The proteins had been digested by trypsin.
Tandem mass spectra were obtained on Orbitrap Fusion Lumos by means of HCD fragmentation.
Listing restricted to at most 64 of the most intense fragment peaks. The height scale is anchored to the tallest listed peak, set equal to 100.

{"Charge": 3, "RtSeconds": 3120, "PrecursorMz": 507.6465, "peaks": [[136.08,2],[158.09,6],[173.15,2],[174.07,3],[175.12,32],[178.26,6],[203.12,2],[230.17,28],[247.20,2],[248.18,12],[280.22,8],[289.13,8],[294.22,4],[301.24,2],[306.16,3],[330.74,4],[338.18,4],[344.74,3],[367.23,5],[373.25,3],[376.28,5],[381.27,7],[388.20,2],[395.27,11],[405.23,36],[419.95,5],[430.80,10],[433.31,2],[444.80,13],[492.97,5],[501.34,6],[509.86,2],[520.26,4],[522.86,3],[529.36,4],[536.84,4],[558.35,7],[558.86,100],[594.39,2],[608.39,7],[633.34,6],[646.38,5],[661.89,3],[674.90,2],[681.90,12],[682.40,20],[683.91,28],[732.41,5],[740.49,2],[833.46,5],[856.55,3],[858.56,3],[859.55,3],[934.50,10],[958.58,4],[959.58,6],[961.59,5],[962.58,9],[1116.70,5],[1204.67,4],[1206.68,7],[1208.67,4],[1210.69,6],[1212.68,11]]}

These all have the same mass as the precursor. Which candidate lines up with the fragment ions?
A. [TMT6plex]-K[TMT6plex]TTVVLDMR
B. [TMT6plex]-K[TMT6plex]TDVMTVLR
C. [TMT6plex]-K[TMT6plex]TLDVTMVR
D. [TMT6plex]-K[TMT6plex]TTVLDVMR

D fits best.

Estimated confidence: 0.99
Assigned peaks:
* 175.12 = y1
* 306.16 = y2
* 405.23 = y3
* 520.26 = y4
* 633.34 = y5
* 732.41 = y6
* 833.46 = y7
* 934.50 = y8
* 294.22 = b1 2+
* 344.74 = b2 2+
* 395.27 = b3 2+
* 444.80 = b4 2+
* 501.34 = b5 2+
* 1116.70 = b6
* 558.86 = b6 2+
* 608.39 = b7 2+
* 158.09 = y1-NH3
* 289.13 = y2-NH3
* 388.20 = y3-NH3
* 230.17 = intact tag